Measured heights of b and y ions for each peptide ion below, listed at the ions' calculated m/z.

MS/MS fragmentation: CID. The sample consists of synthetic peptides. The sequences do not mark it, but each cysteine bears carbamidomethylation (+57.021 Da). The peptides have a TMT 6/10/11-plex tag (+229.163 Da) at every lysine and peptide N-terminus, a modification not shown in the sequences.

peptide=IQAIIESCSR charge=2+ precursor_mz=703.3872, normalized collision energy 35
[
262.151 = 2 [y2]
343.254 = 47 [b1]
376.174 = 11 [y6²⁺]
422.182 = 4 [y3]
471.313 = 36 [b2]
509.214 = 100 [y4]
532.264 = 3 [y9²⁺]
542.350 = 48 [b3]
638.256 = 25 [y5]
655.434 = 67 [b4]
751.340 = 44 [y6]
768.518 = 58 [b5]
864.424 = 30 [y7]
897.561 = 99 [b6]
935.461 = 51 [y8]
984.593 = 15 [b7]
1063.520 = 95 [y9]
1144.623 = 5 [b8]
1231.655 = 9 [b9]
]

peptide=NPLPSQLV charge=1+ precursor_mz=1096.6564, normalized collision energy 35
[
344.213 = 18 [b1]
441.266 = 18 [b2]
543.314 = 34 [y5]
554.350 = 100 [b3]
651.403 = 2 [b4]
656.398 = 2 [y6]
738.435 = 12 [b5]
753.451 = 55 [y7]
866.493 = 50 [b6]
979.577 = 76 [b7]
]

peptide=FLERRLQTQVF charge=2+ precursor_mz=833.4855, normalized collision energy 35
[
377.239 = 17 [b1]
393.213 = 1 [y3]
466.287 = 3 [b5²⁺]
490.323 = 21 [b2]
494.261 = 1 [y4]
522.829 = 4 [b6²⁺]
524.307 = 12 [y8²⁺]
586.859 = 18 [b7²⁺]
588.828 = 3 [y9²⁺]
619.365 = 100 [b3]
622.320 = 2 [y5]
637.383 = 14 [b8²⁺]
645.370 = 3 [y10²⁺]
701.412 = 77 [b9²⁺]
735.404 = 2 [y6]
750.946 = 42 [b10²⁺]
775.466 = 13 [b4]
891.505 = 17 [y7]
931.568 = 5 [b5]
1044.652 = 2 [b6]
1047.606 = 79 [y8]
1172.710 = 2 [b7]
1176.648 = 2 [y9]
1273.758 = 5 [b8]
1289.732 = 2 [y10]
]

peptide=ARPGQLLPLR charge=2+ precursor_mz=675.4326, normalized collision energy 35
[
301.207 = 10 [b1]
370.245 = 2 [y6²⁺]
385.256 = 14 [y3]
398.756 = 1 [y7²⁺]
426.766 = 8 [b6²⁺]
447.282 = 2 [y8²⁺]
457.308 = 27 [b2]
483.308 = 30 [b7²⁺]
498.340 = 7 [y4]
525.333 = 8 [y9²⁺]
531.835 = 29 [b8²⁺]
588.377 = 37 [b9²⁺]
611.383 = 2 [b4]
611.424 = 12 [y5]
739.482 = 8 [y6]
796.504 = 2 [y7]
852.525 = 11 [b6]
893.557 = 100 [y8]
965.609 = 62 [b7]
1049.658 = 2 [y9]
1062.662 = 1 [b8]
1175.746 = 79 [b9]
]

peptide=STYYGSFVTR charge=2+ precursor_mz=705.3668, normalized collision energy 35
[
276.167 = 6 [y2]
317.202 = 30 [b1]
375.235 = 7 [y3]
418.250 = 30 [b2]
522.303 = 9 [y4]
581.313 = 54 [b3]
609.336 = 12 [y5]
666.357 = 61 [y6]
744.377 = 43 [b4]
801.398 = 28 [b5]
829.420 = 72 [y7]
888.430 = 79 [b6]
992.484 = 67 [y8]
1035.499 = 100 [b7]
1093.531 = 85 [y9]
1134.567 = 86 [b8]
1235.615 = 56 [b9]
]

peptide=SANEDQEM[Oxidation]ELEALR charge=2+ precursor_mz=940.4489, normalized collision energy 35
[
601.367 = 17 [y5]
631.325 = 17 [b4]
746.352 = 100 [b5]
1003.453 = 17 [b7]
1134.546 = 50 [y9]
]

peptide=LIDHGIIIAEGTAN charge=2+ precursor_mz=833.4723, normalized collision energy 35
[
343.254 = 1 [b1]
362.167 = 1 [y4]
456.338 = 9 [b2]
491.210 = 6 [y5]
496.311 = 54 [b7²⁺]
552.853 = 43 [b8²⁺]
562.247 = 9 [y6]
571.365 = 17 [b3]
588.371 = 33 [b9²⁺]
652.892 = 100 [b10²⁺]
675.331 = 9 [y7]
681.403 = 53 [b11²⁺]
708.424 = 19 [b4]
731.927 = 29 [b12²⁺]
765.446 = 6 [b5]
767.446 = 26 [b13²⁺]
788.415 = 4 [y8]
878.530 = 33 [b6]
991.614 = 43 [b7]
1095.579 = 3 [y11]
1104.698 = 67 [b8]
1175.735 = 36 [b9]
1304.778 = 10 [b10]
1361.799 = 2 [b11]
]

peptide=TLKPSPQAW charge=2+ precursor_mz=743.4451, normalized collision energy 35
[
276.134 = 1 [y2]
331.218 = 8 [b1]
444.302 = 9 [b2]
449.810 = 1 [b4²⁺]
493.326 = 23 [b5²⁺]
501.246 = 24 [y4]
541.852 = 2 [b6²⁺]
588.278 = 2 [y5]
605.882 = 90 [b7²⁺]
641.400 = 100 [b8²⁺]
685.330 = 29 [y6]
801.560 = 68 [b3]
898.613 = 2 [b4]
985.645 = 21 [b5]
1042.588 = 10 [y7]
1155.672 = 7 [y8]
1210.756 = 2 [b7]
]

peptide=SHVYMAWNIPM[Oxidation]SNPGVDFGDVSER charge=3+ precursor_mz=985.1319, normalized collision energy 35
[
358.700 = 5 [b4²⁺]
391.194 = 4 [y3]
424.220 = 5 [b5²⁺]
454.261 = 3 [b2]
459.739 = 6 [b6²⁺]
490.262 = 6 [y4]
552.779 = 6 [b7²⁺]
553.330 = 12 [b3]
589.278 = 8 [y11²⁺]
605.289 = 2 [y5]
609.800 = 44 [b8²⁺]
646.299 = 3 [y12²⁺]
662.310 = 7 [y6]
666.342 = 60 [b9²⁺]
689.815 = 1 [y13²⁺]
714.868 = 2 [b10²⁺]
716.393 = 8 [b4]
763.333 = 1 [y14²⁺]
788.386 = 5 [b11²⁺]
809.379 = 14 [y7]
811.859 = 100 [y15²⁺]
831.902 = 3 [b12²⁺]
847.433 = 11 [b5]
868.401 = 15 [y16²⁺]
888.924 = 44 [b13²⁺]
918.471 = 21 [b6]
924.406 = 27 [y8]
925.423 = 15 [y17²⁺]
937.450 = 4 [b14²⁺]
965.961 = 2 [b15²⁺]
1015.495 = 17 [b16²⁺]
1018.463 = 4 [y18²⁺]
1023.474 = 4 [y9]
1053.981 = 2 [y19²⁺]
1073.008 = 6 [b17²⁺]
1080.496 = 5 [y10]
1104.550 = 9 [b7]
1119.501 = 1 [y20²⁺]
1146.543 = 10 [b18²⁺]
1175.053 = 1 [b19²⁺]
1177.548 = 57 [y11]
1201.033 = 1 [y21²⁺]
1218.593 = 12 [b8]
1232.567 = 7 [b20²⁺]
1250.567 = 2 [y22²⁺]
1282.101 = 17 [b21²⁺]
1291.591 = 8 [y12]
1325.617 = 3 [b22²⁺]
1331.677 = 72 [b9]
1378.623 = 5 [y13]
1390.138 = 3 [b23²⁺]
1525.659 = 2 [y14]
1622.712 = 38 [y15]
1735.796 = 1 [y16]
1776.840 = 2 [b13]
]

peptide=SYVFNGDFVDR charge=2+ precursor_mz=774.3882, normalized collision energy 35
[
290.146 = 2 [y2]
317.202 = 8 [b1]
389.214 = 2 [y3]
480.266 = 17 [b2]
536.283 = 98 [y4]
579.334 = 28 [b3]
616.291 = 2 [y10²⁺]
651.310 = 2 [y5]
708.331 = 9 [y6]
726.402 = 15 [b4]
822.374 = 9 [y7]
840.445 = 10 [b5]
897.467 = 4 [b6]
969.442 = 22 [y8]
1012.494 = 100 [b7]
1068.511 = 12 [y9]
1159.562 = 10 [b8]
1231.574 = 12 [y10]
1258.631 = 8 [b9]
1373.657 = 38 [b10]
]

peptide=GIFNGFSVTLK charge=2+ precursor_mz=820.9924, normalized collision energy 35
[
287.192 = 11 [b1]
376.276 = 47 [y1]
400.276 = 19 [b2]
462.292 = 7 [y6²⁺]
489.360 = 27 [y2]
490.803 = 1 [y7²⁺]
547.344 = 14 [b3]
547.824 = 4 [y8²⁺]
590.407 = 33 [y3]
621.358 = 2 [y9²⁺]
661.387 = 27 [b4]
677.900 = 4 [y10²⁺]
689.476 = 100 [y4]
718.409 = 13 [b5]
776.508 = 41 [y5]
865.477 = 20 [b6]
923.576 = 12 [y6]
952.509 = 18 [b7]
980.598 = 73 [y7]
1051.577 = 12 [b8]
1094.641 = 19 [y8]
1152.625 = 20 [b9]
1241.709 = 22 [y9]
1265.709 = 19 [b10]
1354.793 = 4 [y10]
]